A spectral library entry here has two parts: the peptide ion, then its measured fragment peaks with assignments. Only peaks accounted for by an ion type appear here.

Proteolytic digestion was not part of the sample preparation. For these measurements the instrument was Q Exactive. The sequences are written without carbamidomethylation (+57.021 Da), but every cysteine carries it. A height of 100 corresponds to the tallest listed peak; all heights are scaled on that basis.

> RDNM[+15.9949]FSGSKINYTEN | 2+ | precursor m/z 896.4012
228.134 5% [int(IN)]
231.098 15% [int(TE)]
244.093 17% [y2-H2O]
250.119 13% [int(NY-CO)]
265.118 5% [int(YT)]
272.135 15% [b2]
278.113 16% [int(NY)]
345.141 6% [y3-H2O]
358.183 6% [a3]
361.151 5% [int(NYT-H2O)]
363.151 4% [y3]
379.161 16% [int(NYT)]
386.178 5% [b3]
391.199 5% [int(INY)]
567.771 18% [b10-H2O++]
616.282 8% [b5-CH4SO]
633.795 7% [b11++]
680.282 16% [b5]
715.328 8% [b12++]
767.316 16% [b6]
821.373 7% [b14-H2O++]
824.336 26% [b7]
830.370 17% [b14++]
864.402 100% [y7-NH3]
887.888 33% [precursor-NH3++]
893.358 9% [b8-H2O]
911.367 29% [b8]
975.468 9% [b9-CH4SO]
1039.462 21% [b9]
1088.547 18% [b10-CH4SO]
1124.553 7% [a10]
1152.545 31% [b10]
1266.595 8% [b11]
Certainty: 0.99

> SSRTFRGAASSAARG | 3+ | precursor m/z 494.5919
143.082 4% [int(AA)]
147.077 12% [a2]
175.072 9% [b2]
215.114 12% [y2-NH3]
303.177 10% [y3]
331.172 13% [b3]
359.686 9% [b6-NH3++]
368.199 22% [b6++]
374.214 22% [y4]
388.197 10% [b7-NH3++]
432.218 8% [b4]
461.247 43% [y5]
488.587 49% [precursor-H2O+++]
502.258 7% [b10-H2O++]
525.777 31% [y11++]
548.280 72% [y6]
554.779 33% [b11++]
567.293 7% [y12-H2O++]
576.300 100% [y12++]
590.297 51% [b12++]
619.316 42% [y7]
625.817 50% [b13++]
645.837 44% [y13-NH3++]
689.354 33% [y14-NH3++]
747.375 59% [y9]
775.384 9% [b7-NH3]
846.422 31% [b8-NH3]
Certainty: 0.99

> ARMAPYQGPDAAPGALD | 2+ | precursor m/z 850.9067
155.082 14% [int(GP)]
226.118 54% [int(APG)]
247.129 13% [y2]
339.203 29% [int(PGAL)]
402.229 6% [a4]
430.224 14% [b4]
472.241 94% [y5]
543.275 8% [y6]
544.253 4% [b10++]
579.773 7% [b11++]
615.289 8% [b12++]
690.342 7% [b6]
818.398 17% [b7]
875.420 6% [b8]
1087.501 44% [b10]
1158.532 17% [b11]
1201.581 65% [a12]
1229.574 100% [b12]
Certainty: 0.99

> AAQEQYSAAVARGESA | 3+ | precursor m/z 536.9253
143.082 9% [b2]
143.118 10% [int(AV-CO)]
159.077 9% [y2-H2O]
171.113 3% [int(AV)]
177.087 17% [y2]
200.103 8% [int(AQ)]
228.145 3% [int(AR)]
230.114 6% [int(SAA)]
240.098 8% [int(QE-H2O)]
258.109 17% [int(QE)]
271.140 14% [b3]
329.145 3% [int(AQE)]
345.183 4% [y7++]
368.157 4% [int(QEQ-H2O)]
386.167 11% [int(QEQ)]
400.183 12% [b4]
414.211 4% [int(ARGE)]
519.252 18% [y5]
528.242 15% [b5]
572.278 8% [y6-H2O]
590.290 100% [y6]
671.347 9% [y7-H2O]
674.279 3% [b6-NH3]
689.359 97% [y7]
691.302 7% [b6]
742.386 9% [y8-H2O]
760.327 12% [b7-H2O]
760.394 66% [y8]
778.337 3% [b7]
831.363 3% [b8-H2O]
831.433 41% [y9]
849.376 4% [b8]
918.462 19% [y10]
1081.528 8% [y11]
Certainty: 0.99

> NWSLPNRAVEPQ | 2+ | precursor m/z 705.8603
147.077 32% [y1]
159.092 12% [Imm-W]
201.124 2% [int(SL)]
227.102 8% [y2-NH3]
244.129 84% [y2]
273.135 41% [a2]
283.119 3% [b2-H2O]
284.103 13% [b2-NH3]
301.130 29% [b2]
355.161 2% [y3-H2O]
370.151 38% [b3-H2O]
388.162 10% [b3]
483.236 6% [b4-H2O]
667.353 18% [int(PNRAVE)]
893.448 9% [y8-NH3]
910.475 100% [y8]
922.448 2% [b8-NH3]
939.482 3% [b8]
1010.554 18% [a9]
1023.558 18% [y9]
1038.550 17% [b9]
1092.579 2% [y10-H2O]
1110.591 64% [y10]
1139.597 34% [a10]
1150.569 3% [b10-NH3]
1167.592 64% [b10]
Certainty: 0.99